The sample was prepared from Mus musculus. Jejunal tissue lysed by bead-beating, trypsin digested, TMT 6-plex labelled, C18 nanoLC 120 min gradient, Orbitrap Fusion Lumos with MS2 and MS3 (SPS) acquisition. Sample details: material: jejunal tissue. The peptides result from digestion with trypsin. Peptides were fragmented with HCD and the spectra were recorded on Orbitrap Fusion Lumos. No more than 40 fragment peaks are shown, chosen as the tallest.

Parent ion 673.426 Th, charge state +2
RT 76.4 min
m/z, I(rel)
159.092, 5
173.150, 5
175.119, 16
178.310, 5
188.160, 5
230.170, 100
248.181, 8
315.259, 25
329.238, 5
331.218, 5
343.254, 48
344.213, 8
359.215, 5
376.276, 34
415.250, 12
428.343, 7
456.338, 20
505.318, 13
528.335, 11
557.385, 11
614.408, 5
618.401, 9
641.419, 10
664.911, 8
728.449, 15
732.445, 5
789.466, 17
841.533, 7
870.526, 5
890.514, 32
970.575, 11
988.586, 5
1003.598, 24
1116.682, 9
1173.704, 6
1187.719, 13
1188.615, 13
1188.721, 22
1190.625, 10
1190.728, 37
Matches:
* (+229.16)-LITGNLEK(+229.16) (prob. 0.99)
Mods: a TMT 6/10/11-plex tag on the N-terminus and a TMT 6/10/11-plex tag on K8
Elemental formula: C55[13C]8H110N12[15N]2O17
Share of listed intensity explained: 64%
Cleavages seen: 7 of 7
Taxon: Mus musculus
Specificity: one end was not made by the enzyme
Residues the ladder does not order: none
Peaks accounted for:
- whole tag, 230.170
- a1, 315.259
- b1, 343.254
- y1, 376.276
- a2, 428.343
- b2, 456.338
- y2, 505.318
- b3, 557.385
- b4, 614.408
- y3, 618.401
- prec-NH3^2, 664.911
- b5, 728.449
- y4, 732.445
- y5, 789.466
- b6, 841.533
- y6, 890.514
- b7, 970.575
- y7, 1003.598